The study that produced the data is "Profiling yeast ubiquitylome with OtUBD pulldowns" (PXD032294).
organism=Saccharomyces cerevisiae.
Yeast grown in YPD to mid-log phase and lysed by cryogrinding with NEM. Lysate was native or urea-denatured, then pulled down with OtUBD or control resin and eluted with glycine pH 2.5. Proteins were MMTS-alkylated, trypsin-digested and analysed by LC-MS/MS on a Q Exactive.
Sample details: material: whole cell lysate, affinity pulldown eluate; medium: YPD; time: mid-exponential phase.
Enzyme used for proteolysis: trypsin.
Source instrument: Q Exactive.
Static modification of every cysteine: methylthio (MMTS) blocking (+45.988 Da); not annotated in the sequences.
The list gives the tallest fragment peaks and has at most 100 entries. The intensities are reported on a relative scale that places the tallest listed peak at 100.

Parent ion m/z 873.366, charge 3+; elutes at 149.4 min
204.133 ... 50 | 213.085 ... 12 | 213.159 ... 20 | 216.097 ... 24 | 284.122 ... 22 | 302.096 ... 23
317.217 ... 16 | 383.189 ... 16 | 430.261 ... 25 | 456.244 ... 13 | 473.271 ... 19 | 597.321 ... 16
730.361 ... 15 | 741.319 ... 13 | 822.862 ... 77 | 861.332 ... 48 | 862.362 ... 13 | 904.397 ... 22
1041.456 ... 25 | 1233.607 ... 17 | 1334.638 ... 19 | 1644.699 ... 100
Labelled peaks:
204.133,y2 +GK
317.217,y3 +L
904.397,y7
1041.456,y8 +H
1644.699,y13
822.862,y13++
216.097,b2 +TN
302.096,int(DEG)
741.319,int(PVDEYH)
Call: TNDDNDEGIPVDEYHFCQYLGK [probable]
PTMs: only the fixed ones | Matched intensity: 58% | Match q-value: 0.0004 | Source protein: Glucan 1,3-beta-glucosidase I/II (EXG1, P23776) | Residues: 78-99 | Measured neutral mass: 2617.076 Da